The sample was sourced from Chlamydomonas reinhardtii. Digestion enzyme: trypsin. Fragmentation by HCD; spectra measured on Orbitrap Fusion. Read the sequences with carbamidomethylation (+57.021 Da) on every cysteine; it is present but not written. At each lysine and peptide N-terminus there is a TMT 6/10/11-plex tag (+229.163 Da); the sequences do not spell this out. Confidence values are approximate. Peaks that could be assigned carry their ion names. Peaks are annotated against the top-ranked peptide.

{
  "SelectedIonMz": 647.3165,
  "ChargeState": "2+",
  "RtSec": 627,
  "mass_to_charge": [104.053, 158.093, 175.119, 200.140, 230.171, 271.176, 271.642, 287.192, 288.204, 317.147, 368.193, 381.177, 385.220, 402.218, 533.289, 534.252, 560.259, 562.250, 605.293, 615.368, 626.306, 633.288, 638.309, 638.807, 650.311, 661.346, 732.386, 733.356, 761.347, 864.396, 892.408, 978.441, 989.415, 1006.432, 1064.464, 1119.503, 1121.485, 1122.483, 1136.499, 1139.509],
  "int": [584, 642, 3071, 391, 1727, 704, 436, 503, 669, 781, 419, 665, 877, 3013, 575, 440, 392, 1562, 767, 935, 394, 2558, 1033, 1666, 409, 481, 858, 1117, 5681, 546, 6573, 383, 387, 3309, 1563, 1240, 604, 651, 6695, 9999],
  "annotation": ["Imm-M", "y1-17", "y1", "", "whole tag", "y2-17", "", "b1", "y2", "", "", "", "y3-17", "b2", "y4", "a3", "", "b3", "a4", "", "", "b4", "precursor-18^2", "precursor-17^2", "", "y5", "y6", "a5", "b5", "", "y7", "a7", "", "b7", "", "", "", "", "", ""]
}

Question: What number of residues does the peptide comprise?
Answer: It has 9 residues.

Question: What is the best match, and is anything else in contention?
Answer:
1) GDCAQMNLR (99%)

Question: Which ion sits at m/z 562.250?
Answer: The signal at m/z 562.250 corresponds to b3, namely the first 3 residues (GDC), charge 1+.